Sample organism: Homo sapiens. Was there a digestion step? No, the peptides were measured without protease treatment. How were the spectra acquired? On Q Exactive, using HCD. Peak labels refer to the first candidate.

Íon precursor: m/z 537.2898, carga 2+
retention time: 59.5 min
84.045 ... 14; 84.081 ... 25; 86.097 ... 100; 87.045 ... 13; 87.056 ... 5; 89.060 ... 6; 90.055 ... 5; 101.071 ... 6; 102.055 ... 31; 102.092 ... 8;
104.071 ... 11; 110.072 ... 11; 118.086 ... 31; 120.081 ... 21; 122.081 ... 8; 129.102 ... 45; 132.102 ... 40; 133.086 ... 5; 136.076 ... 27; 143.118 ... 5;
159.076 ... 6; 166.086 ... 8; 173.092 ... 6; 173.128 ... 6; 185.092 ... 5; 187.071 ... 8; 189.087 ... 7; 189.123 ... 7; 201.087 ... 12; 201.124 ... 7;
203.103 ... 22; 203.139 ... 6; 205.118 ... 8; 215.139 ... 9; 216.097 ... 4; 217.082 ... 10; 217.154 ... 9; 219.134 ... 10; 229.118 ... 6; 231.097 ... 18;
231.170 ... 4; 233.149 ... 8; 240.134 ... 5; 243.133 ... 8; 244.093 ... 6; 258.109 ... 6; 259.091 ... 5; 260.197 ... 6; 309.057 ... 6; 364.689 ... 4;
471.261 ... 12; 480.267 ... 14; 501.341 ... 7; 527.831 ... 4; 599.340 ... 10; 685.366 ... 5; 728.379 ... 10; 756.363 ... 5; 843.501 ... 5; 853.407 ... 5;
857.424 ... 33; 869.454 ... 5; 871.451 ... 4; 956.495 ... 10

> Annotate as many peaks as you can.
84.045 (immonium E-H2O), 84.081 (immonium K-NH3), 86.097 (immonium L/I), 102.055 (immonium E), 118.086 (y1), 217.154 (y2), 240.134 (b2-H2O), 364.689 (b6++), 599.340 (b5), 728.379 (b6), 857.424 (b7), 956.495 (b8)

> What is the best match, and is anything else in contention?
KEIEVEEVV
How sure: high

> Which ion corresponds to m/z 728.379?
The ion b6 accounts for m/z 728.379: the first 6 residues (KEIEVE), charge 1+.

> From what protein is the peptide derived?
Mitogen-activated protein kinase kinase kinase 7 (MAP3K7, O43318), residues 34 to 42.

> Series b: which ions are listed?
b5, b6, b7 and b8.